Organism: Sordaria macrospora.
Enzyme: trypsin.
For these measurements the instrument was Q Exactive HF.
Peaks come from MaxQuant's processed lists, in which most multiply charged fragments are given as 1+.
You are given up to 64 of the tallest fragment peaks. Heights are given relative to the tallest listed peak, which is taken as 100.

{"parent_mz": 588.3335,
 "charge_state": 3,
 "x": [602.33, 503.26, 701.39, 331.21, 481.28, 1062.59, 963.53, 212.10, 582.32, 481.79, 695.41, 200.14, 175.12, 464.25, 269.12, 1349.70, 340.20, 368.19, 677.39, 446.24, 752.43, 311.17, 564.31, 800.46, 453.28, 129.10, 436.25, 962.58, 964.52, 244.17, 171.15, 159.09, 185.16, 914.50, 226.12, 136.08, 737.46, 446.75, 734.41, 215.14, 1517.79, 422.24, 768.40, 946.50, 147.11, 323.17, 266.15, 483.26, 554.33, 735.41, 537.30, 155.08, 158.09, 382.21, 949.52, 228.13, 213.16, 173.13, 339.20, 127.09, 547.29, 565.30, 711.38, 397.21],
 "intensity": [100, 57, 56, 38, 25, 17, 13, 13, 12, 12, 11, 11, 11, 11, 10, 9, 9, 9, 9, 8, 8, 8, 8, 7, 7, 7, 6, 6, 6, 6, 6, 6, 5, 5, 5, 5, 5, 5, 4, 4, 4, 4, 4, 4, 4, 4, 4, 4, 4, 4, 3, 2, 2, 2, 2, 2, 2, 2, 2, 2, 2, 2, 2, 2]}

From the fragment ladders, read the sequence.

The precursor is at m/z 588.3335, its charge is 3+, and its neutral mass is 1761.979 Da.

y-ion ladder, read starting at the C-terminus, from H2O plus a proton (19.018):
y1 175.12: +156.10 = R
y? 331.21: +156.09 = a gap that could be R, or G + V
y? 446.24: +115.03 = D
y? 503.26: +57.02 = G
y? 602.33: +99.07 = V
y? 701.39: +99.06 = V
y? 800.46: +99.07 = V
y? 914.50: +114.04 = N
The whole peptide (MH+) lies 848.49 above the last y ion, matching a stretch of undetermined residues

b fragments, read from the N-terminus, starting with one proton (1.007):
b? 382.21: +381.20 = a stretch of undetermined residues
b? 481.28: +99.07 = V
b? 582.32: +101.04 = T
b? 695.41: +113.09 = L/I
b? 752.43: +57.02 = G
b? 963.53: +211.10 = a gap that could be N + P
b? 1062.59: +99.06 = V

Given the precursor mass, the b ion at 752.43 and the y ion at 914.50 break bonds that are 97.06 apart: P

From these steps alone: {381.20}VTLGPNVVVGD{156.09}R. L stands for leucine or isoleucine, which have the same mass.

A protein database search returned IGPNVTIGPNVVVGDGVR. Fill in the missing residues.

The gap of 381.20 is IGPN, calculated 381.201.
The gap of 156.09 is GV, calculated 156.090.
The peptide's calculated mass is 1761.974 Da.

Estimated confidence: 99%
Peak identities:
internal GP-CO: 127.09
internal GP: 155.08
y1-NH3: 158.09
y1: 175.12
internal PN: 212.10
internal TI: 215.14
internal GPN: 269.12
internal PNV: 311.17
y3: 331.21
internal GPNV: 368.19
b4: 382.21
y4: 446.24
a5: 453.28
b5-NH3: 464.25
b5: 481.28
y5: 503.26
a6: 554.33
b6-H2O: 564.31
b6-NH3: 565.30
b6: 582.32
y6: 602.33
b7-H2O: 677.39
b7: 695.41
y7: 701.39
b8-H2O: 734.41
b8-NH3: 735.41
b8: 752.43
y8: 800.46
y9: 914.50
b10-NH3: 946.50
b10: 963.53
b11: 1062.59